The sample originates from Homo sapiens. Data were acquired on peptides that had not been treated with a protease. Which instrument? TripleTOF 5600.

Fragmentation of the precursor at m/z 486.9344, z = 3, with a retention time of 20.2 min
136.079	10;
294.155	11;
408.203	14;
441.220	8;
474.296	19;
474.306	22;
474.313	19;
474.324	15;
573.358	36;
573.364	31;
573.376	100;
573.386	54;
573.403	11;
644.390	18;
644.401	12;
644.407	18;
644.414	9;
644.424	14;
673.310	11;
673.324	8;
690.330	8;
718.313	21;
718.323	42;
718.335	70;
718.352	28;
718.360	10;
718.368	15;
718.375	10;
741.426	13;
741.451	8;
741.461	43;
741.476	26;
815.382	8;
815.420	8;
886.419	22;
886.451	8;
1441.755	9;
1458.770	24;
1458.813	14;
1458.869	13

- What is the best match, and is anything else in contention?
  VHGFYNPAVSRIV (high)

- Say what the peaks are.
  - 294.155: b3+
- 408.203: b7++
- 441.220: b4+
- 474.306: y4+
- 573.376: y5+
- 644.407: y6+
- 690.330: a6+
- 718.335: b6+
- 741.461: y7+
- 815.382: b7+
- 886.419: b8+
- 1458.770: precursor+

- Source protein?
  Calcium-transporting ATPase type 2C member 1 (ATP2C1, P98194), residues 393 to 405.

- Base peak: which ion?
  m/z 573.376 is due to y5+, that is, the last 5 residues (VSRIV), charge 1+.